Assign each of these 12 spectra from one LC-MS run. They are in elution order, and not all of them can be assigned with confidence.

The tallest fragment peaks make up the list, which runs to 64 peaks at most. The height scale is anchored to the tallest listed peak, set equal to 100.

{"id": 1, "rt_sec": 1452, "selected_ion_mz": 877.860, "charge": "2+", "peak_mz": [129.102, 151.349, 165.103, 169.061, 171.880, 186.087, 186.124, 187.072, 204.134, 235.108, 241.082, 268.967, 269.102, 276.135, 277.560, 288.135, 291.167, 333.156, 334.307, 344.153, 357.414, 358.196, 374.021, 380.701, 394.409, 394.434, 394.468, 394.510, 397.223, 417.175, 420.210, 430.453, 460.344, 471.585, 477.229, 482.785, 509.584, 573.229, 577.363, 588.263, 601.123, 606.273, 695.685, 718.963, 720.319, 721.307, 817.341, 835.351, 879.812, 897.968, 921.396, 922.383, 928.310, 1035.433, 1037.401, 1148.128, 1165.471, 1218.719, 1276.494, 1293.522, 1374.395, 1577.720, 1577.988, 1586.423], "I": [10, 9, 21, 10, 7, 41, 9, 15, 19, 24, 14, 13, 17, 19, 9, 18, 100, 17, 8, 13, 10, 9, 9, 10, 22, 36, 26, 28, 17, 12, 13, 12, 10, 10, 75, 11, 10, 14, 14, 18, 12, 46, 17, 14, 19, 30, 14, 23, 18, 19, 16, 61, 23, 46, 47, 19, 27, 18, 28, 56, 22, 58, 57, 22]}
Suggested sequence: ANFQ(+0.98)EENSNNEGESGK
Conf.: possible, 50%
Other possibilities: ANFQEENSNN(+0.98)EGESGK, unlikely, 15%; ANFQEENSNNEGESGK at M+1, unlikely, 10%; ANFQEENSN(+0.98)NEGESGK, unlikely, 10%
Assigned peaks, assuming the first: y2 (204.134); y3 (291.167); y4 (420.210); y5 (477.229); y6 (606.273); y7 (720.319); y9 (921.396); y10 (1035.433); y12 (1293.522); b2 (186.087); b3 (333.156); y1-H2O (129.102); y2-H2O (186.124); y6-H2O (588.263); y8-NH3 (817.341); y12-NH3 (1276.494); b2-NH3 (169.061); b5-H2O (573.229)

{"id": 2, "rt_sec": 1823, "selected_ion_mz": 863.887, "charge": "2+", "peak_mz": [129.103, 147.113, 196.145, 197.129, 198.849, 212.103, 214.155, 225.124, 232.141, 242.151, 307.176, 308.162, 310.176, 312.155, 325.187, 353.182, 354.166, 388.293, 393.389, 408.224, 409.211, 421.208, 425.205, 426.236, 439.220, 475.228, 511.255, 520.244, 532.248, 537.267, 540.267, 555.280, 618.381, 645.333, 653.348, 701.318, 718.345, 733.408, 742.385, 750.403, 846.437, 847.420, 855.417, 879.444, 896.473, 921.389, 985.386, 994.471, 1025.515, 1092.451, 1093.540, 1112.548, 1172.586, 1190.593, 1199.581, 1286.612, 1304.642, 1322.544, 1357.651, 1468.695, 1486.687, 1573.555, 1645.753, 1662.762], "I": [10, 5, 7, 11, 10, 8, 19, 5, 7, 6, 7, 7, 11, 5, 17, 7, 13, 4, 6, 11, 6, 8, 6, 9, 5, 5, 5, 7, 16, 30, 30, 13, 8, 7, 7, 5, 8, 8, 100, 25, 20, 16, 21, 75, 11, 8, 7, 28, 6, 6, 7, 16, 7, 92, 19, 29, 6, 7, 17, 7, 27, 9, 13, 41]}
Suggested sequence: GM(+15.99)SMNPVDHPLGGGEGR
Conf.: likely, 75%
Other possibilities: GMSM(+15.99)NPVDHPLGGGEGR, unlikely, 20%
The site of the modification is ambiguous.
Assigned peaks, assuming the first: y2 (232.141); y5 (475.228); y6 (532.248); y7 (645.333); y8 (742.385); y9 (879.444); y10 (994.471); y11 (1093.540); y12 (1190.593); y13 (1304.642); y14^2 (718.345); b9 (985.386); y12-H2O (1172.586); b9-CH4SO (921.389); internal-PVD (312.155); internal-PLGG (325.187); internal-PLGGGE (511.255)

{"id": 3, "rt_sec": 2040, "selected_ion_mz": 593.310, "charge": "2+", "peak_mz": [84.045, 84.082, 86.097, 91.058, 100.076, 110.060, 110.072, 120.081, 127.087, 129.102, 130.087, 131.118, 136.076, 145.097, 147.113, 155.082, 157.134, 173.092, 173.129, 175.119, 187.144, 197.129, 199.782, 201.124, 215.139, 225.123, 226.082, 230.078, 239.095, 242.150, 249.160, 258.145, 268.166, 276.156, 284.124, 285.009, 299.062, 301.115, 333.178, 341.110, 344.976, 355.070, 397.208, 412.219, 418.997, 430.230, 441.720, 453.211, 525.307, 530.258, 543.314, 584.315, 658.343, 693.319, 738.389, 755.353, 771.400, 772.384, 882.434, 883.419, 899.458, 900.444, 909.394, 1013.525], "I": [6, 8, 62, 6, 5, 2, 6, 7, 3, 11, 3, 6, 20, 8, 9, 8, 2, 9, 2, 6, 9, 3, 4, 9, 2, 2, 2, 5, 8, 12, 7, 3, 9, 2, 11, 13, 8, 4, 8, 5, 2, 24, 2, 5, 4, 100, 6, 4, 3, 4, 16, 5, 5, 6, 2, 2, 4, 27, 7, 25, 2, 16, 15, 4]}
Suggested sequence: ATLQNN(+0.98)LPGEK
Conf.: confident, 98%
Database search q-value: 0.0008
Order taken from the database: A1-T2
Assigned peaks: y1 (147.113); y2 (276.156); y3 (333.178); y4 (430.230); y5 (543.314); y6 (658.343); y7 (772.384); y8 (900.444); y9 (1013.525); b2 (173.092); y1-H2O (129.102); y1-NH3 (130.087); y2-H2O (258.145); y4-H2O (412.219); y5-H2O (525.307); y7-NH3 (755.353); y8-H2O (882.434); y8-NH3 (883.419); y8-H2O^2 (441.720); b2-H2O (155.082); b3-H2O (268.166); b4-NH3 (397.208); a2 (145.097); internal-TL-CO (187.144); internal-TL-H2O (197.129); internal-TL (215.139); internal-NN(+0.98) (230.078); internal-LQ (242.150); internal-PGE (284.124); immonium E-H2O (84.045); immonium K-NH3 (84.082); immonium L/I (86.097)

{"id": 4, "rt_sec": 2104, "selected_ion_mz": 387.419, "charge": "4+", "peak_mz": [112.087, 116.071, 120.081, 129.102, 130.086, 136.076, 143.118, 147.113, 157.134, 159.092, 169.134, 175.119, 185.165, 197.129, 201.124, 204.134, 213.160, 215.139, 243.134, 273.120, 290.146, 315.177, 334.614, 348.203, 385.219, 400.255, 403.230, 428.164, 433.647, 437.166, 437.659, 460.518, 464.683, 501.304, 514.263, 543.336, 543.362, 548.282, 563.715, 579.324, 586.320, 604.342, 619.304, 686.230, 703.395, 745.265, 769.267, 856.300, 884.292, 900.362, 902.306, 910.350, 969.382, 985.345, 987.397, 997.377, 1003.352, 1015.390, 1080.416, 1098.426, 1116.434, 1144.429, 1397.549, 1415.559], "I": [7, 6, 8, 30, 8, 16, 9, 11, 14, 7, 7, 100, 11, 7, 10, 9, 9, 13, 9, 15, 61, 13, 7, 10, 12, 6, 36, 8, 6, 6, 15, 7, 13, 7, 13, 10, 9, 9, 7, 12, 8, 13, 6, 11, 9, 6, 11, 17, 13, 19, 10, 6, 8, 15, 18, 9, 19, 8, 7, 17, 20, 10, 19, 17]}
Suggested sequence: IESSSGLSESEIDR with a calcium ion in place of two protons (+37.947 Da); the site is not settled
Conf.: probable, 90%
Assigned peaks: y1 (175.119); y2 (290.146); y3 (403.230); y5 (619.304); y7^2 (437.166); b2 (243.134); b10 (1015.390); b11 (1144.429); y2-NH3 (273.120); y3-H2O (385.219); y4-H2O (514.263); y6-NH3 (769.267); y7-NH3 (856.300); y7-H2O^2 (428.164); y8-NH3 (969.382); y13-H2O (1415.559); b9-H2O (910.350); b10-H2O (997.377); a2 (215.139); a10 (987.397); a11 (1116.434); internal-LS (201.124); immonium R-NH3 (112.087)

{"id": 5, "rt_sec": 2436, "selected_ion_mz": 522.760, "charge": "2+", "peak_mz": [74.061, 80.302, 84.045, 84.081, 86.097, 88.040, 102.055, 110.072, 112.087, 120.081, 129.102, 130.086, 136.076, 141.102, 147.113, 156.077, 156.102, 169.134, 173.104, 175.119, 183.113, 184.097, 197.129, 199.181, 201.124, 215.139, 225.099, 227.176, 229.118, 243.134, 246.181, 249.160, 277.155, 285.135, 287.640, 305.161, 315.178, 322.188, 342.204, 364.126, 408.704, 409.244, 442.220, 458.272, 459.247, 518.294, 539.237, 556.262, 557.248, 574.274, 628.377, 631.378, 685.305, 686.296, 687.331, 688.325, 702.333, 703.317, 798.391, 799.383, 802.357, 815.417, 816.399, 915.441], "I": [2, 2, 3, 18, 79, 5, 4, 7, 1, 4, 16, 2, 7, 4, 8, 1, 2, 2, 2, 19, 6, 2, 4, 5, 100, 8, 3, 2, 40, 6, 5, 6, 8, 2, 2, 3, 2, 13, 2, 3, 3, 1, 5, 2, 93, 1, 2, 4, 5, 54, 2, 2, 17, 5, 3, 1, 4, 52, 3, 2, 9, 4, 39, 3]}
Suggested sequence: DLLEN(+0.98)HFR
Conf.: confident, 99%
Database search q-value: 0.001
Order taken from the database: D1-L2
Assigned peaks: y1 (175.119); y2 (322.188); y3 (459.247); y4 (574.274); y4^2 (287.640); y5 (703.317); y6 (816.399); y6^2 (408.704); b2 (229.118); b3 (342.204); y2-NH3 (305.161); y3-NH3 (442.220); y4-H2O (556.262); y4-NH3 (557.248); y5-H2O (685.305); y5-NH3 (686.296); y6-H2O (798.391); a1 (88.040); a2 (201.124); internal-LL-CO (199.181); internal-LE-CO (215.139); internal-LL (227.176); internal-LE (243.134); internal-HF (285.135); immonium E-H2O (84.045); immonium L/I (86.097); immonium E (102.055); immonium H (110.072); immonium R-NH3 (112.087); immonium F (120.081)

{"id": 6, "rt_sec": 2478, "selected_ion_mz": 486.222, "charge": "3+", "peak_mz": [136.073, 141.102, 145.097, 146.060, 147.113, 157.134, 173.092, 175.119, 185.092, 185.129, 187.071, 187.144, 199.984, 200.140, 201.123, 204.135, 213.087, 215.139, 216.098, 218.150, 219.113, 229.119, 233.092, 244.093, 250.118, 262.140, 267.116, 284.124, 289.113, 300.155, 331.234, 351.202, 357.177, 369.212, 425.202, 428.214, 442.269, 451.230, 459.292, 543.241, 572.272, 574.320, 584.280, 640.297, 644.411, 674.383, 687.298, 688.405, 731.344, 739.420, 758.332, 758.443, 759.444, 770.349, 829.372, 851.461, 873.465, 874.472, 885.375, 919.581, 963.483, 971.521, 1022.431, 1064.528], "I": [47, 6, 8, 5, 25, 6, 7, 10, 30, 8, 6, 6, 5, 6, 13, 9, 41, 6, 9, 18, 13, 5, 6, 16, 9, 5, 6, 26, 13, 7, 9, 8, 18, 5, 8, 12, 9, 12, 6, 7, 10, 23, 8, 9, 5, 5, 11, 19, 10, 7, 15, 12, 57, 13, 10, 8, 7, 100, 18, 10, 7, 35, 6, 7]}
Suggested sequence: NYDGYLFHQN(+0.98)GK
Conf.: possible, 60%
Assigned peaks: y1 (147.113); y2 (204.135); y5 (584.280); y6 (731.344); a2 (250.118)

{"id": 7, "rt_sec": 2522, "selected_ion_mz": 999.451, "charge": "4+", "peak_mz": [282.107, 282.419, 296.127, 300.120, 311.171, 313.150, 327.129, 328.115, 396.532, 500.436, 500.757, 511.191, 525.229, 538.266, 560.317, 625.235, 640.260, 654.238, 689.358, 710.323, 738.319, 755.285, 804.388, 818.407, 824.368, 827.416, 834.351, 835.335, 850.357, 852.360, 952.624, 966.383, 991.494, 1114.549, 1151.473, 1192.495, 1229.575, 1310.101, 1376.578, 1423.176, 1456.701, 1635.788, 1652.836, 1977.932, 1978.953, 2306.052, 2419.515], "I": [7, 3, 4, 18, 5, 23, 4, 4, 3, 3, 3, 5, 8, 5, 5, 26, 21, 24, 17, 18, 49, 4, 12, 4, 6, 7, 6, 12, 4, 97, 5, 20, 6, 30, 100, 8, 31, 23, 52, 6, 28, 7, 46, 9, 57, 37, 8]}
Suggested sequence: HGN(+0.98)GGSNINPSDPGAPNTPDDPNDPVNIDNPVDENGNKK at M+1
Conf.: probable, 90%
Order taken from the database: H1-S6, P10-D12, P13-A15, P16-T18, P19-D21, P22-D24, P25-V26, N27-I28, P31-V32, N35-K39
Assigned peaks: y5 (560.317); y6 (689.358); y7 (804.388); y9^2 (500.757); y10 (1114.549); y11 (1229.575); y13 (1456.701); y15 (1652.836); y18 (1978.953); y21 (2306.052); b6 (511.191); b7 (625.235); b8 (738.319); b9 (852.360); b12 (1151.473); b15 (1376.578); y15-NH3 (1635.788); y15-NH3^2 (818.407); b9-H2O (834.351); b9-NH3 (835.335); a8 (710.323); a9 (824.368); internal-PSD-H2O (282.107); internal-PSD (300.120); internal-PVN (311.171); internal-PNT (313.150); internal-DPN (327.129); internal-PDD (328.115); internal-PNTPD (525.229); internal-PGAPNT (538.266); internal-PNTPDD (640.260); internal-PDDPND (654.238)

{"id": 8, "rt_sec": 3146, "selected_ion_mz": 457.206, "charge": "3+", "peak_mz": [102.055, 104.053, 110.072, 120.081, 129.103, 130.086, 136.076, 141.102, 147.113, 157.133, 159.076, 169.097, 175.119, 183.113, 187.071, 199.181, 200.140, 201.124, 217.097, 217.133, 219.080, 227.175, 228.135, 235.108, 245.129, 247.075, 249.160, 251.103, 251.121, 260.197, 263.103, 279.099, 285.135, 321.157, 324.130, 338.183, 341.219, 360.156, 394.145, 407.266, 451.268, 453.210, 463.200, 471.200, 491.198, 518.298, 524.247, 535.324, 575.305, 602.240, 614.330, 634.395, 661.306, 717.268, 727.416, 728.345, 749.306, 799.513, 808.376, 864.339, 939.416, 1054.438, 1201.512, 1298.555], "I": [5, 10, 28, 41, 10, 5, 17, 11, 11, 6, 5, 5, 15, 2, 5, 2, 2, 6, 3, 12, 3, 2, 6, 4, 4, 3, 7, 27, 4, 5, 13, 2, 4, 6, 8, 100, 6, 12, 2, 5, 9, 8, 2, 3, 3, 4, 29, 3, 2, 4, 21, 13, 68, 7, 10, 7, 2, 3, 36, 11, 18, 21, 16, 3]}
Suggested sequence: APFDMFHADYR
Conf.: confident, 99%
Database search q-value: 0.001
Order taken from the database: none
Assigned peaks: y1 (175.119); y2 (338.183); y3 (453.210); y4 (524.247); y5 (661.306); y6 (808.376); y7 (939.416); y8 (1054.438); y9 (1201.512); y10 (1298.555); b2 (169.097); y2-NH3 (321.157); a2 (141.102); internal-AD-CO (159.076); internal-AD (187.071); internal-PF-CO (217.133); internal-DM-CO (219.080); internal-FD-CO (235.108); internal-PF (245.129); internal-DM (247.075); internal-DY-CO (251.103); internal-FD (263.103); internal-DY (279.099); internal-FH (285.135); internal-HAD (324.130); internal-PFD (360.156); internal-FDM (394.145); internal-FHAD (471.200); internal-PFDM (491.198); immonium M (104.053); immonium H (110.072); immonium F (120.081); immonium Y (136.076)

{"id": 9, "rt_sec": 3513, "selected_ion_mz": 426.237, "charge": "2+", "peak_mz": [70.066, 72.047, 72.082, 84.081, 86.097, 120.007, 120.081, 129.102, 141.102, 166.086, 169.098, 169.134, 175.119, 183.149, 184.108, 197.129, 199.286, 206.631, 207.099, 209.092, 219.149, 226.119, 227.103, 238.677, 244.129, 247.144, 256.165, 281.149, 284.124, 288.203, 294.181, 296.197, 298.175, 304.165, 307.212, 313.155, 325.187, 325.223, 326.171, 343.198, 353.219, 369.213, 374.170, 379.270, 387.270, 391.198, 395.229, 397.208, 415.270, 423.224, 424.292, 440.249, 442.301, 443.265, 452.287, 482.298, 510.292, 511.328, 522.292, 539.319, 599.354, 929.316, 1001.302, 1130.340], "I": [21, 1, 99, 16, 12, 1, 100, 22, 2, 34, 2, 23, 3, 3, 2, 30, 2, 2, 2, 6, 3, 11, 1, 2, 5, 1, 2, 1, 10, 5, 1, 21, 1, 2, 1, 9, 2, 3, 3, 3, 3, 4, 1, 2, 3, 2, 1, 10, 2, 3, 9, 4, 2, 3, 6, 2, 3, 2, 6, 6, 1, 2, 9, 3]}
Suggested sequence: DKPVVFF
Conf.: likely, 80%
Other possibilities: DKVPVFF, unlikely, 5%
Two adjacent residues could be the other way round.
Assigned peaks, assuming the first: y1 (166.086); y2 (313.155); b2 (244.129); b4 (440.249); b5 (539.319); b2-H2O (226.119); b2-NH3 (227.103); b4-NH3 (423.224); b5-NH3 (522.292); internal-PV-CO (169.134); internal-PV (197.129); internal-VF-CO (219.149); internal-VF (247.144); internal-PVV (296.197); internal-KPV (325.223); internal-KPVV (424.292); internal-PVVF (443.265); immonium P (70.066); immonium V (72.082); immonium K-NH3 (84.081); immonium F (120.081)

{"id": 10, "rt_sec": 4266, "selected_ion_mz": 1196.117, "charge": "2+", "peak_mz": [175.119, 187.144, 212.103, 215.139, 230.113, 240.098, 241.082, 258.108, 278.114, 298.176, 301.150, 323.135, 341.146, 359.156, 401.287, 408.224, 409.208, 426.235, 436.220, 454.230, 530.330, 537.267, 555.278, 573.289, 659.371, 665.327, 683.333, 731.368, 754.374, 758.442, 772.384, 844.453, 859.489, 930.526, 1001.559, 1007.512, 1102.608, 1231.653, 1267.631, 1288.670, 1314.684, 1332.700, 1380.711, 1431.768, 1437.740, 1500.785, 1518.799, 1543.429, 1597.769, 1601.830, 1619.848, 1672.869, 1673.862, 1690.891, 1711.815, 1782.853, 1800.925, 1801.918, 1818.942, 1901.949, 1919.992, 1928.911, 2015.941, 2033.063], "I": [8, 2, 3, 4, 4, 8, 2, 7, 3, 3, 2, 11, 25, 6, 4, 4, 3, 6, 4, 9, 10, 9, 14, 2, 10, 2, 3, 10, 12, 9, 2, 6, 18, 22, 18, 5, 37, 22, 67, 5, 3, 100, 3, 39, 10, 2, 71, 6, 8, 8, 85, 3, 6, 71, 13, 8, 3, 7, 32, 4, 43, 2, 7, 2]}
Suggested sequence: AAANVRNIFNKTGGNLGTSGSVSR
Conf.: possible, 40%
Other possibilities: EQALTQAANVTETASTIEEIIR at M+3, unlikely, 10%
The evidence is split between these peptides.
Assigned peaks, assuming the first: y1 (175.119); y12-H2O^2 (537.267); b21-NH3^2 (1007.512)

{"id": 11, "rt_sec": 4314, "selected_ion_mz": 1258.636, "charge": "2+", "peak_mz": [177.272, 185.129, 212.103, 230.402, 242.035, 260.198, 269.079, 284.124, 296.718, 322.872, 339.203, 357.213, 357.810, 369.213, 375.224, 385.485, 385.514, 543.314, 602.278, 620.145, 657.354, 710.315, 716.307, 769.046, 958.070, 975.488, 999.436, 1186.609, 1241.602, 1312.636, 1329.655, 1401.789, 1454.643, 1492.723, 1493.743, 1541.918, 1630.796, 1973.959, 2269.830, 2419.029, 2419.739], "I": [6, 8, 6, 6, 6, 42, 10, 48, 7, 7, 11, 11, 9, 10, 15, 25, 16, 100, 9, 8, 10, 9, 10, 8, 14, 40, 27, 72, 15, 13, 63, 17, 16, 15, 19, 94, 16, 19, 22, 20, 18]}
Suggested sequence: LAATLSDITHYAPWGNFNPADIK at M+1
Conf.: probable, 90%
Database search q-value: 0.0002
Order taken from the database: L1-A2, A3-T4, L5-H10, A12-W14, G15-F17, P19-A20, I22-K23
Assigned peaks: y2 (260.198); y3 (375.224); y5 (543.314); y6 (657.354); y9 (975.488); y12 (1329.655); y13 (1492.723); b2 (185.129); b4 (357.213); b11 (1186.609); y11-NH3 (1241.602); y12-NH3 (1312.636); b4-H2O (339.203); internal-NP (212.103); internal-PAD (284.124)

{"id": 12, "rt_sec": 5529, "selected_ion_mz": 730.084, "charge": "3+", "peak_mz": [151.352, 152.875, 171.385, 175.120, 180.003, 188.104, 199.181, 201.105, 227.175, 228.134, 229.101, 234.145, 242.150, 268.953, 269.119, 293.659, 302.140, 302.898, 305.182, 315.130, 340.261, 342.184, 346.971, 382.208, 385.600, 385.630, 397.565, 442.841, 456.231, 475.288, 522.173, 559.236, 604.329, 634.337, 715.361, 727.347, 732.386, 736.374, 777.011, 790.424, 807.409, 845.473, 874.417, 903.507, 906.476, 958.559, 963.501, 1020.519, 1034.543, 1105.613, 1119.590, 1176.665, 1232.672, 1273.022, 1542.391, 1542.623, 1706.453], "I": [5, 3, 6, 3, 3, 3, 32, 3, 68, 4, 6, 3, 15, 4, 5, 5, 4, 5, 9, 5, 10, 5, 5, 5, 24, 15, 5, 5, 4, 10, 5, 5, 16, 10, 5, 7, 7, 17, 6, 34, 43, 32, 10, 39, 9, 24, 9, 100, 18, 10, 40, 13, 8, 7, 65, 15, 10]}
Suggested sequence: ILIPM(+15.99)INEAAFILQEGIASK at M+1
Conf.: probable, 85%
Other possibilities: ILIPM(+15.99)IN(+0.98)EAAFILQEGIASK, unlikely, 5%
Either deamidation, or the instrument picked a heavier isotope.
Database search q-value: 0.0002
Order taken from the database: P4-A9, G16-I17, S19-K20
Assigned peaks, assuming the first: y2 (234.145); y3 (305.182); y5 (475.288); y6 (604.329); y7 (732.386); y8 (845.473); y9 (958.559); y10 (1105.613); y11 (1176.665); b2 (227.175); b3 (340.261); y6-H2O^2 (293.659); y7-NH3 (715.361); a2 (199.181); internal-GIA (242.150); internal-NEA (315.130)

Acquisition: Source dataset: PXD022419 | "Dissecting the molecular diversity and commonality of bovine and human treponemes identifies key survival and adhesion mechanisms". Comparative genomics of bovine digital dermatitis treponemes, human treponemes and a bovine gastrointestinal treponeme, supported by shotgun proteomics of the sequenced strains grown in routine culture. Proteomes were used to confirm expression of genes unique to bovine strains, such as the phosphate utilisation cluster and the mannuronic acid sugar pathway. The sample: organism: Treponema phagedenis; material: cell pellet. The enzyme used for digestion was trypsin. Spectra were acquired on Q Exactive.